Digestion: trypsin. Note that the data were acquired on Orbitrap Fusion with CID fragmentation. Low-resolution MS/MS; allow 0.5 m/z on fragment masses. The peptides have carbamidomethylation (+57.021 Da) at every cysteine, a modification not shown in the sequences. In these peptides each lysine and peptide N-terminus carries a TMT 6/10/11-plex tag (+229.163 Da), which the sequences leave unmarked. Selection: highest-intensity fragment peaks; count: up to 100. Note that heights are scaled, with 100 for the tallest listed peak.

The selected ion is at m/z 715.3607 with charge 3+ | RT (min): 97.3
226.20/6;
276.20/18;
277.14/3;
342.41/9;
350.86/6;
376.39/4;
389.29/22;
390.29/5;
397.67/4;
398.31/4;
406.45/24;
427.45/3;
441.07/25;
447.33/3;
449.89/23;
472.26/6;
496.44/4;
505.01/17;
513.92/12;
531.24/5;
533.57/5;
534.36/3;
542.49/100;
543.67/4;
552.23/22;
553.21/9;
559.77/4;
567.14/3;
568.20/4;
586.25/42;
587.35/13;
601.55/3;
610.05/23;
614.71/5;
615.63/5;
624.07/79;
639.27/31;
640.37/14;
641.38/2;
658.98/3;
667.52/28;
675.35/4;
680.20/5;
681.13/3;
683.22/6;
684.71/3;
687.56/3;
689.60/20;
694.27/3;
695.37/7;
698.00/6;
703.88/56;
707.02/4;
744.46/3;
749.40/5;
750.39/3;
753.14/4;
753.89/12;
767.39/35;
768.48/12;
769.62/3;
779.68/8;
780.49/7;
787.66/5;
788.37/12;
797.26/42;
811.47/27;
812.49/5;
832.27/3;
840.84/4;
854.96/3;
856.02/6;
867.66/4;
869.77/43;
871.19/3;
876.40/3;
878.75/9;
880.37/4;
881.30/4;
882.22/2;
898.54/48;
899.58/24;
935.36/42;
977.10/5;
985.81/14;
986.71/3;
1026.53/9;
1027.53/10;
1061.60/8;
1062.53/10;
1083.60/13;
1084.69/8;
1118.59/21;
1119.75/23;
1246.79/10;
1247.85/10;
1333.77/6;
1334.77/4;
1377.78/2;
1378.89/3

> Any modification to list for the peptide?
Nope.

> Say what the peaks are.
276.20: y2
389.29: y3
552.23: y4
639.27: y5
767.39: y6
1061.60: y8
531.24: y8(2+)
1118.59: y9
559.77: y9(2+)
1333.77: y11
667.52: y11(2+)
472.26: b2
586.25: b3
342.41: b4(2+)
811.47: b5
406.45: b5(2+)
1026.53: b7
513.92: b7(2+)
1083.60: b8
542.49: b8(2+)
1377.78: b10
689.60: b10(2+)
797.26: b12(2+)
878.75: b13(2+)
935.36: b14(2+)
985.81: b15(2+)
749.40: y6-H2O
869.77: b13-H2O(2+)
449.89: y7(2+) or b6(2+)
624.07: y10(2+) or b9(2+)
788.37: b12-H2O(2+) or b12-NH3(2+)
898.54: b6 or y7
1246.79: b9 or y10
390.29: y3 13C
553.21: y4 13C
587.35: b3 13C
640.37: y5 13C
768.48: y6 13C
812.49: b5 13C
1084.69: b8 13C
1334.77: y11 13C

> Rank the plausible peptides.
1. LENPQSQGYMQSYITR (confident)

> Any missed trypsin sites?
Count: 0.